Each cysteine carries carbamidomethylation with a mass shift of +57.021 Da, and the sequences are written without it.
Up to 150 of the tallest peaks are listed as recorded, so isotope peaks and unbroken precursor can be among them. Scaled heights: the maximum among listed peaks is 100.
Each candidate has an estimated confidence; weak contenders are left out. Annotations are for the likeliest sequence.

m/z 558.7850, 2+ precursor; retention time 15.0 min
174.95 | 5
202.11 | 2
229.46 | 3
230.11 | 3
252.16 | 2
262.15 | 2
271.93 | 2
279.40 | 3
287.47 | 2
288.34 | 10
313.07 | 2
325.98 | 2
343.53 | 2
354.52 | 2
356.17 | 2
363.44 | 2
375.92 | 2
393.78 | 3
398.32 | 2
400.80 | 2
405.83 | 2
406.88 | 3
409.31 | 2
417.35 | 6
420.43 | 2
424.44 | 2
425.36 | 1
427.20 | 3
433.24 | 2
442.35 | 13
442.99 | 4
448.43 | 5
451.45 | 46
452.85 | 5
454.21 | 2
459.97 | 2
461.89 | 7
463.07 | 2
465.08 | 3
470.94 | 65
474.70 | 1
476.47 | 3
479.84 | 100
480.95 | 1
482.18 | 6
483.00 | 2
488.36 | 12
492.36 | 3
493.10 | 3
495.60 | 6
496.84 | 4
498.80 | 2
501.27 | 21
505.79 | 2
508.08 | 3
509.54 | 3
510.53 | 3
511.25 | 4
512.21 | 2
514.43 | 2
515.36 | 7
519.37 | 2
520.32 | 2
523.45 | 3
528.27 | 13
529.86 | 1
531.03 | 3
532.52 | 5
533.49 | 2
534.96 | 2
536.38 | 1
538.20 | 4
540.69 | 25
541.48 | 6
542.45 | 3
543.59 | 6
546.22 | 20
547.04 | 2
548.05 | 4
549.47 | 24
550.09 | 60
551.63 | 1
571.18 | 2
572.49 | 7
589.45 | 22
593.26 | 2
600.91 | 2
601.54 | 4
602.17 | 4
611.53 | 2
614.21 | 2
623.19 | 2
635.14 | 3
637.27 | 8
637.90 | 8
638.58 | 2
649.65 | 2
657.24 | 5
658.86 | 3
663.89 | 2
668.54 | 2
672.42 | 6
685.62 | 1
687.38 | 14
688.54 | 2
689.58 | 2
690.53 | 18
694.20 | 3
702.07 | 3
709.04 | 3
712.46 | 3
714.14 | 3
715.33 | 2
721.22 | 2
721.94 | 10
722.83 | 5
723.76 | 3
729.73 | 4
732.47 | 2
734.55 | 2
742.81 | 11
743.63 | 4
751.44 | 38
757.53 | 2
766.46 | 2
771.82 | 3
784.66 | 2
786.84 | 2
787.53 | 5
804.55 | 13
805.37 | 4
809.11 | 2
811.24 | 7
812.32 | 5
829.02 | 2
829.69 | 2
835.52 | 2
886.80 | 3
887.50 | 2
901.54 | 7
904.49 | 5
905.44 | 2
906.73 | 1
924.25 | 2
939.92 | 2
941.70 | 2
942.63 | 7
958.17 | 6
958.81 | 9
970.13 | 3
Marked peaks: {"288.34": "y2", "417.35": "y3", "488.36": "y4", "589.45": "y5", "690.53": "y6", "804.55": "y7", "901.54": "y8", "451.45": "y8²⁺", "479.84": "y9²⁺", "528.27": "b6", "942.63": "b10", "787.53": "y7-NH3", "442.35": "y8-H2O²⁺", "470.94": "y9-H2O²⁺", "550.09": "p-H2O²⁺", "805.37": "y7 iso1"}
Proposed peptide: SAGPNTTAEIR (confident)
Monoisotopic mass: 1115.5571 Da | Cleavages seen: 9 of 10

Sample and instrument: The study covers Acetobacterium wieringae and Anaerotignum neopropionicum DSM 3847. The sample was digested using trypsin. MS2 spectra: CID, acquired on LTQ Orbitrap. Fragment masses are of low resolution, good to about 0.5 m/z.